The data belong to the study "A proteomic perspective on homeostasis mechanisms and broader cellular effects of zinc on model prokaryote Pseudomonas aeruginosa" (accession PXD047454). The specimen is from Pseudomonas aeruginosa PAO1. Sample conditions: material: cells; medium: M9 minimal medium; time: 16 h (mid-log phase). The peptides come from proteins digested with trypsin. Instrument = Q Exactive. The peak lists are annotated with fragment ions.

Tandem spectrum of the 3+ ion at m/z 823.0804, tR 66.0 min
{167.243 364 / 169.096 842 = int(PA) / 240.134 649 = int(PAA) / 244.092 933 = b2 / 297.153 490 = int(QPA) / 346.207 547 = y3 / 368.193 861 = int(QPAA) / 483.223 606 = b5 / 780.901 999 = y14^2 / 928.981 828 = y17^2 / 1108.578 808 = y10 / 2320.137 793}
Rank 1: DQPAAQPAQPLNQPHTIDAQAQK 90%
Modifications: none | Chemical formula: C105H167N33O36 | Error: -2.3 ppm | Explained intensity: 87% | Bonds covered: 6 of 22 | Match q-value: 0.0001 | From protein: Sec-independent protein translocase protein TatA (tatA, Q9HUB5) | Residues: 52-74 | Taxon: Pseudomonas aeruginosa | Measured neutral mass: 2466.219 Da | Residues whose order the peaks leave open: D1-Q2, P3-A5, P7-Q9, P10-Q13, P14-Q20, A21-K23